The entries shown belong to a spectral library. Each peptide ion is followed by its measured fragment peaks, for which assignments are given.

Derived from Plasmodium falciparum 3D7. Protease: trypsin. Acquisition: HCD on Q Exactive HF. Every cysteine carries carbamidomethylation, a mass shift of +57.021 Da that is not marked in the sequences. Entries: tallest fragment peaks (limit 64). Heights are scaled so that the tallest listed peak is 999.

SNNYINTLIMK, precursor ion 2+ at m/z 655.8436
{97.029, 61}
{101.071, 60}
{102.055, 69}
{104.053, 55} [imm M]
{109.029, 78}
{110.071, 153}
{115.050, 150}
{120.080, 132}
{127.039, 127}
{129.102, 335} [y1-H2O]
{130.086, 240} [y1-NH3]
{136.075, 360} [imm Y]
{141.102, 70}
{147.112, 444} [y1]
{157.061, 268}
{159.091, 131}
{167.044, 76}
{174.087, 90} [a2]
{184.071, 82} [b2-H2O]
{185.055, 245} [b2-NH3]
{199.180, 91} [int. LI-CO]
{202.082, 999} [b2]
{215.139, 72} [int. TL]
{216.098, 146} [int. NT]
{227.174, 57} [int. LI]
{228.133, 69} [int. IN]
{229.093, 58} [int. NN]
{233.091, 58}
{249.159, 54}
{250.118, 284} [int. NY-CO]
{278.114, 103} [int. NY]
{278.153, 491} [y2]
{299.097, 222} [b3-NH3]
{301.187, 115}
{311.170, 161} [int. INT-H2O]
{316.124, 300} [b3]
{328.223, 59} [int. TLI]
{329.182, 384} [int. INT]
{391.240, 253} [y3]
{401.610, 74}
{409.160, 57}
{415.609, 109}
{417.139, 358}
{424.255, 139}
{434.167, 126}
{442.266, 309} [int. INTL]
{451.192, 68} [a4]
{458.153, 175}
{462.161, 63} [b4-NH3]
{479.188, 96} [b4]
{492.245, 57} [int. YINT]
{504.323, 110} [y4]
{530.224, 150}
{547.249, 55}
{605.375, 120}
{701.383, 60}
{702.382, 85} [y6-NH3]
{719.411, 484} [y6]
{749.356, 57}
{779.307, 66}
{815.819, 57}
{832.494, 440} [y7]
{995.559, 109} [y8]
{1109.595, 98} [y9]
Probability correct: 0.99

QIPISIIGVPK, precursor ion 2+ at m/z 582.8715
{84.045, 131} [imm Q-NH3]
{84.081, 134} [imm K-NH3]
{86.097, 999} [imm L/I]
{87.056, 67}
{97.029, 59}
{101.071, 105} [a1]
{102.055, 119}
{106.065, 59}
{107.049, 78}
{109.029, 61}
{110.072, 113}
{120.081, 271}
{129.066, 237}
{129.103, 140} [y1-H2O]
{130.087, 47} [y1-NH3]
{133.061, 65}
{136.076, 237}
{147.077, 85}
{147.113, 92} [y1]
{159.092, 66}
{166.086, 58}
{169.133, 104}
{173.129, 81}
{175.119, 93}
{183.149, 386}
{185.165, 205}
{196.145, 304}
{197.128, 328}
{201.124, 113}
{211.144, 125}
{214.155, 864} [a2]
{220.093, 139}
{220.120, 348}
{223.107, 50}
{224.140, 115} [b2-H2O]
{225.091, 67}
{226.154, 79} [y2-H2O]
{230.114, 48}
{242.151, 128} [b2]
{244.166, 358} [y2]
{272.133, 47}
{280.167, 60} [int. PIS-H2O]
{298.176, 104} [int. PIS]
{319.134, 135}
{371.231, 69} [int. SIIG]
{393.248, 105}
{400.255, 103} [y4]
{411.259, 80} [int. IPIS]
{442.302, 52}
{452.288, 64} [b4]
{488.712, 68}
{512.255, 53}
{513.336, 58} [y5]
{524.347, 47} [int. PISII]
{563.347, 54}
{564.274, 48}
{574.241, 64}
{631.272, 47}
{662.424, 49}
{680.434, 48}
{713.460, 159} [y7]
{714.451, 53}
{923.599, 170} [y9]
{924.588, 88}
Probability correct: 0.99